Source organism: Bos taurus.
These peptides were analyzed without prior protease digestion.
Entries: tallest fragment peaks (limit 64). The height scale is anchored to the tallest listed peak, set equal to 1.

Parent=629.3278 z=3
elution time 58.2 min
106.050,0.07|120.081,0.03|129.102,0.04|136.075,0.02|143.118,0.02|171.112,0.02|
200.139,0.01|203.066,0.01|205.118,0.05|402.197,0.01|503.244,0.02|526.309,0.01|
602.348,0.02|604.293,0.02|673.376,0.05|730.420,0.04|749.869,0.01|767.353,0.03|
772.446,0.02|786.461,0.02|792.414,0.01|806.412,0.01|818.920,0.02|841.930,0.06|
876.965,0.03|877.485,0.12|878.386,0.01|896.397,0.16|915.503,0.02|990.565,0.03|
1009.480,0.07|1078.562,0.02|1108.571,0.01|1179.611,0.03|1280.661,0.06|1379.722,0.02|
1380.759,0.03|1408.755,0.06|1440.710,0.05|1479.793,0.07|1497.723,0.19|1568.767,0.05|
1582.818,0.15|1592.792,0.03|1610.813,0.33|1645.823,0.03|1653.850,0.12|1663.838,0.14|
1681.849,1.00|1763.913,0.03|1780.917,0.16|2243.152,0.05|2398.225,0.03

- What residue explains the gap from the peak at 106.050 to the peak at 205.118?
  Gap 99.068: valine (V), residue mass 99.068.

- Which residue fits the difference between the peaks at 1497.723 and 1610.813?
  The match is leucine or isoleucine (L/I): gap 113.090, residue mass 113.084.

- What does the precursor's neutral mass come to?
  1884.962 Da, found by subtracting 1.00728 from the m/z and multiplying the difference by 3.

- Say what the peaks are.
  106.050	y1 +S
205.118	y2 +V
730.420	y7
877.485	y8 +F
990.565	y9 +I
203.066	b2 +SD
402.197	b4 +AK
503.244	b5 +T
604.293	b6 +T
767.353	b7 +Y
896.397	b8 +E
1009.480	b9 +I
1440.710	b12 +FQR
1497.723	b13 +G
1610.813	b14 +L
1681.849	b15 +A
1780.917	b16 +V
878.386	b8-18
1592.792	b14-18
1663.838	b15-18
1582.818	a14
1653.850	a15
143.118	int GL-28
171.112	int GL
200.139	int AK
120.081	immonium F
136.075	immonium Y

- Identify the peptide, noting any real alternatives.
  SDAKTTYEIFQRGLAVS (almost certain)

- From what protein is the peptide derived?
  Long-chain-fatty-acid--CoA ligase (ACSL5, A0AAA9U1A1), residues 105 to 121.